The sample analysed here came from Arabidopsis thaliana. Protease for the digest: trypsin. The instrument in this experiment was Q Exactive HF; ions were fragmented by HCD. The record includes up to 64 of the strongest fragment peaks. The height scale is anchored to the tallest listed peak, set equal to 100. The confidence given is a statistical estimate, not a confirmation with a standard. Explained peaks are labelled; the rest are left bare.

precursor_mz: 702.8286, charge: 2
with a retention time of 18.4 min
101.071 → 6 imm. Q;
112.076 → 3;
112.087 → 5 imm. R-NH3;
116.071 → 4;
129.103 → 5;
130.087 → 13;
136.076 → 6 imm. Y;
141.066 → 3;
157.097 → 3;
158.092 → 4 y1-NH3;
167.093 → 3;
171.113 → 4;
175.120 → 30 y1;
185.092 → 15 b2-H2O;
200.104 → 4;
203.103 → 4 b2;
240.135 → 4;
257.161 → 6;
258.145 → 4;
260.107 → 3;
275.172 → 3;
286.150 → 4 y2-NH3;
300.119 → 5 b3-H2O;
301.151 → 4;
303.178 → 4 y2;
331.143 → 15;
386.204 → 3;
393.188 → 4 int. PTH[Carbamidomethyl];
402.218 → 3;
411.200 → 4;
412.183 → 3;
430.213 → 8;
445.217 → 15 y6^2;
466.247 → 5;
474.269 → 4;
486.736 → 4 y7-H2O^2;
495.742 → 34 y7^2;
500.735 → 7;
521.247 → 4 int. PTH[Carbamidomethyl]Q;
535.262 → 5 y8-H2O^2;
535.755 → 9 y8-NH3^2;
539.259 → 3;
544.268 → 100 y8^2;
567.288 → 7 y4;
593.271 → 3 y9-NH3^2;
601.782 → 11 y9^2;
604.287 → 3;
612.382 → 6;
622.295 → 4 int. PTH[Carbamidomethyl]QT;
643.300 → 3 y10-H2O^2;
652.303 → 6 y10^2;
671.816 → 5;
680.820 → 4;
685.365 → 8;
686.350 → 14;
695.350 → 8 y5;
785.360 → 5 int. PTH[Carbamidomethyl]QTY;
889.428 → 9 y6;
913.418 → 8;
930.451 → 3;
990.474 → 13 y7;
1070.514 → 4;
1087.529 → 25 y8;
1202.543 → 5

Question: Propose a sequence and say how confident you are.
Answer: TTDPTH[Carbamidomethyl]QTYQR
How sure: highly likely, 90%
Not ruled out: none found

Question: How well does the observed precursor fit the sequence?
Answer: The computed m/z is 702.8288; the error is therefore -0.2 ppm.

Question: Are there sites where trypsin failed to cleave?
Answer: No.